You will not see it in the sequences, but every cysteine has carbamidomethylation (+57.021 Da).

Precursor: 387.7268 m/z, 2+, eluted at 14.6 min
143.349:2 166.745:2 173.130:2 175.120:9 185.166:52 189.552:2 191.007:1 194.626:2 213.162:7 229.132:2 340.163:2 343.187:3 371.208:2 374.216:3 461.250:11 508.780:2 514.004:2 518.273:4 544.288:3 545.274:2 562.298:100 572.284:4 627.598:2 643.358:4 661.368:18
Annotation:
y1 +R 175.12
y3 +QA 374.22
y4 +S 461.25
y5 +T 562.30
y6 +V 661.37
b2 +LV 213.16
y2-NH3 229.13
y5-H2O 544.29
y5-NH3 545.27
y6-H2O 643.36
a2 185.17
Candidate: LVTSQAR
How sure: confident
Elemental formula: C32H59N11O11
Theoretical neutral mass: 773.4396 Da
Share of listed intensity explained: 87%
Backbone bonds with an ion: 5 of 6
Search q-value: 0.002
Precursor neutral mass: 773.439 Da
Termini: one end was not made by the enzyme

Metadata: enzyme=trypsin. Instrument and fragmentation method: Orbitrap Exploris 480, HCD.